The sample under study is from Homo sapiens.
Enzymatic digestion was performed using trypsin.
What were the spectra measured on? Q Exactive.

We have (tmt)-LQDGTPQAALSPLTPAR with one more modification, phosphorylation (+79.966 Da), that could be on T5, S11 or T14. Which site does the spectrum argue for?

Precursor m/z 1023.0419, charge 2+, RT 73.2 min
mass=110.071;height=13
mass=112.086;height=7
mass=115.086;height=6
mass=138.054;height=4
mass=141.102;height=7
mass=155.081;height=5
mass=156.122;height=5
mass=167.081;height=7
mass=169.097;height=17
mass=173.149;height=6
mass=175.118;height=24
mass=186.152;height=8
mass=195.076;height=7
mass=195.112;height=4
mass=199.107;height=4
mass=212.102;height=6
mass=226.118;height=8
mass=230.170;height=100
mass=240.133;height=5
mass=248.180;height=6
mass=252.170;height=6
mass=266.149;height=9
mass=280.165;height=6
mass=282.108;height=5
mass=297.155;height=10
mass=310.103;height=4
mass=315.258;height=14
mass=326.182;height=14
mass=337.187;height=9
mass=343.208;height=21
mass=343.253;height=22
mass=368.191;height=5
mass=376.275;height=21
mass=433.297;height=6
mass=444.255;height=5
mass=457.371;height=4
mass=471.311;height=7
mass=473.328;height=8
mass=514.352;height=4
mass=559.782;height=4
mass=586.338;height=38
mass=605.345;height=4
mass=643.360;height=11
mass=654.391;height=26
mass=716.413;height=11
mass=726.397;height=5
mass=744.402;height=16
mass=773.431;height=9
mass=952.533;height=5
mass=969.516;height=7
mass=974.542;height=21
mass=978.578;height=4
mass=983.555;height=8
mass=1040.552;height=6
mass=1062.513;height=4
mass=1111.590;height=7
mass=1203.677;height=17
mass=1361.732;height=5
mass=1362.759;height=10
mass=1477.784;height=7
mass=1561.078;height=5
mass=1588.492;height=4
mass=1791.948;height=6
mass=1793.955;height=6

The site of modification is S11; the peptide is (tmt)-LQDGTPQAALS(ph)PLTPAR. y4 at 444.255 and y6 at 654.391 can be explained by S11 but not by T14. ion(s): b5 at 744.402, b7 at 969.516 and b9 at 1111.590 | fits: S11 | does not fit: T5.

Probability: 90%
Peak annotations: 175.118 is y1, 343.208 is y3, 444.255 is y4, 654.391 is y6, 343.253 is b1, 471.311 is b2, 586.338 is b3, 643.360 is b4, 744.402 is b5, 969.516 is b7, 1040.552 is b8, 1111.590 is b9, 326.182 is y3-NH3, 978.578 is y10-H3PO4, 1203.677 is y12-H3PO4, 726.397 is b5-H2O, 315.258 is a1, 716.413 is a5, 297.155 is int PQA, 368.191 is int PQAA, 112.086 is immonium R-NH3, 230.170 is intact tag